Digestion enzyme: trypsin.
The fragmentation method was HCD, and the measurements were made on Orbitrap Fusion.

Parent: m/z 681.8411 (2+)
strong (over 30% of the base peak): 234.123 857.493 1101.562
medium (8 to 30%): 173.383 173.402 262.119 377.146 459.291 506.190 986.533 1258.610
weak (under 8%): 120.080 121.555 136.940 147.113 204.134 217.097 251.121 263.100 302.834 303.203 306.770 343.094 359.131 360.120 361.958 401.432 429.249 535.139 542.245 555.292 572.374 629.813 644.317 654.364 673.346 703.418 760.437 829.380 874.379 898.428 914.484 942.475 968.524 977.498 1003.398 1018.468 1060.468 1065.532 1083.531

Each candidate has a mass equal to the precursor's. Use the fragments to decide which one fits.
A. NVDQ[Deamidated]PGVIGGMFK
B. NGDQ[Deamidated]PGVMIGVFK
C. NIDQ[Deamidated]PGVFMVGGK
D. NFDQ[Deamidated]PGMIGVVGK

NFDQ[Deamidated]PGMIGVVGK, choice D. Matches among the b and y ions: 1 for A, 1 for B, 2 for C and 15 for D.

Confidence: 99%
Fragment ions: 120.080 Imm-F; 147.113 y1; 204.134 y2; 234.123 a2; 262.119 b2; 303.203 y3; 359.131 b3-H2O; 360.120 b3-NH3; 377.146 b3; 429.249 y9++; 459.291 y5; 506.190 b4; 555.292 PGMIGV internal; 572.374 y6; 703.418 y7; 760.437 y8; 857.493 y9; 986.533 y10; 1060.468 b10; 1101.562 y11